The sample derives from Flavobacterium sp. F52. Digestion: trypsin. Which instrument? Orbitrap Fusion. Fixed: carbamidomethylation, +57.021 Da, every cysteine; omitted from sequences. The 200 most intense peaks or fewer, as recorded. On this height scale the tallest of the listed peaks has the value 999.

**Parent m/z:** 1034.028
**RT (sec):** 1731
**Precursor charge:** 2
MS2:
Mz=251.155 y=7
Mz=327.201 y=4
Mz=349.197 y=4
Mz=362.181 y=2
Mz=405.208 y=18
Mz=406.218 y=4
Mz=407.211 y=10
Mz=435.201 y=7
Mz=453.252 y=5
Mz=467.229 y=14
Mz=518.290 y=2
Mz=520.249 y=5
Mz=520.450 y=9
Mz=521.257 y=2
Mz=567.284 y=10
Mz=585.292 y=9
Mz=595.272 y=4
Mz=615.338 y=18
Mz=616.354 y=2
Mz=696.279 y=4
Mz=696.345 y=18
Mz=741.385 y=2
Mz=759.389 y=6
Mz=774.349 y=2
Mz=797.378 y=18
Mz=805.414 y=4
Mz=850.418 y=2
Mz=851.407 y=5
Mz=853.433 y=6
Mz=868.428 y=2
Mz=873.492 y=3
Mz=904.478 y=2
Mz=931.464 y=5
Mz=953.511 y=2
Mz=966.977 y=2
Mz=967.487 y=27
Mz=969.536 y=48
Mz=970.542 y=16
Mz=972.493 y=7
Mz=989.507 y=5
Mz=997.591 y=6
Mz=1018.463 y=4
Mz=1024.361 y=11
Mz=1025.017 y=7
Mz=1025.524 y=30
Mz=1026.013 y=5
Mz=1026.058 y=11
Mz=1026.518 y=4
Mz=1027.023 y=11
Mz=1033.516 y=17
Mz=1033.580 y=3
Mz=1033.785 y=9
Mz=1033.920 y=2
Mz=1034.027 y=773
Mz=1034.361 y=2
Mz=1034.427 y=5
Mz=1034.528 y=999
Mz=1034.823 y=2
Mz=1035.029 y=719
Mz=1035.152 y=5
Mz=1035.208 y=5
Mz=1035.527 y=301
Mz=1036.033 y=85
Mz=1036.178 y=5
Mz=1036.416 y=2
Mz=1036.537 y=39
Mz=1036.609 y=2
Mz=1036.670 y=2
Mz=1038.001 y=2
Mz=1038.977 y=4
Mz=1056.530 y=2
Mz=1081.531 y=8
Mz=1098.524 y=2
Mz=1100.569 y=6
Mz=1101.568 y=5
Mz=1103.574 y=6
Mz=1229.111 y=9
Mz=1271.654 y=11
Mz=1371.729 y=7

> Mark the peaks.
b2 (251.155), b3-18 (362.181), y4 (405.208), b4 (467.229), y5 (518.290), b5-18 (520.249), b5-18 M+1 (521.257), a6 (567.284), b6 (595.272), y6 (615.338), y8-18 (741.385), y8 (759.389), b8 (797.378), b9-18 (850.418), b9 (868.428), b10 (967.487), y10 (969.536), y10 M+1 (970.542), parent-18(2+) (1025.017), parent-17(2+) (1025.524), parent(2+) (1034.027), parent(2+) M+1 (1034.528), parent(2+) M+2 (1035.029), parent(2+) M+3 (1035.527), b11 (1098.524), y11 (1100.569), y11 M+1 (1101.568), y14 (1371.729)

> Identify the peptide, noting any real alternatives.
HLESAGTTAVMPLGSPIGSNK [99%]